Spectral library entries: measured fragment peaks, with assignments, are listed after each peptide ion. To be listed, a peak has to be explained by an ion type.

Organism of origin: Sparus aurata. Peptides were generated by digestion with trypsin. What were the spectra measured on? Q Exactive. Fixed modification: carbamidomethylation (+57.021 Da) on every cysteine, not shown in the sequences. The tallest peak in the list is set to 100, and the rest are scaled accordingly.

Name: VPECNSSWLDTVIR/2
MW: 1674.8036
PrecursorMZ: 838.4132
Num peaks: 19
159.091 84 Imm-W
169.133 75 a2+
175.118 57 y1+
197.127 72 b2+
199.107 29 int. PE-CO
201.122 26 int. TV
227.101 46 int. PE
326.169 34 b3+
488.316 61 y4+
603.342 31 y5+
716.426 32 y6+
780.360 29 y13-NH3++
788.870 100 y13++
902.506 33 y7+
989.534 45 y8+
1076.570 49 y9+
1190.616 43 y10+
1350.638 60 y11+
1479.682 43 y12+
Confidence in the match: 99%

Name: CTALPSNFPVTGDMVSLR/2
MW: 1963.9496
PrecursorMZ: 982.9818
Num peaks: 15
175.118 7 y1+
244.074 11 b2-H2O+
262.085 14 b2+
315.111 45 b3-H2O+
333.122 61 b3+
375.233 6 y3+
418.209 16 a4+
446.202 13 b4+
605.343 13 y5+
760.380 8 y14++
878.439 9 y8+
1074.556 55 y10+
1422.696 9 y13+
1502.731 10 y14-NH3+
1519.750 100 y14+
Confidence in the match: 99%

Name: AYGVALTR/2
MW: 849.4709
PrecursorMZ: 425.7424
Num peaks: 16
72.081 47 Imm-V
74.060 9 Imm-T
86.097 67 Imm-L/I
136.075 100 Imm-Y
157.133 8 int. AL-CO
175.118 21 y1+
185.128 5 int. AL
207.112 89 a2+
228.133 7 int. GVA
235.107 20 b2+
259.139 7 y2-NH3+
292.128 15 b3+
389.249 8 y3+
460.285 33 y4+
559.354 9 y5+
616.375 76 y6+
Confidence in the match: 99%

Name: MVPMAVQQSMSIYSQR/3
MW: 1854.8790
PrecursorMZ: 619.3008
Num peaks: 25
136.075 25 Imm-Y
175.118 17 y1+
201.105 19 int. PM-CO
203.120 98 a2+
229.099 28 int. PM
231.115 26 b2+
257.123 6 int. QQ
300.136 50 int. PMA
303.176 7 y2+
328.164 7 b3+
390.208 33 y3+
399.204 31 int. VPMA
527.262 22 int. PMAVQ
530.244 12 b5+
536.243 6 y4-NH3+
553.270 93 y4+
629.313 7 b6+
655.320 14 int. PMAVQQ
666.353 33 y5+
753.385 100 y6+
884.425 34 y7+
971.456 38 y8+
1099.515 20 y9+
1227.572 16 y10+
1397.678 7 y12+
Confidence in the match: 99%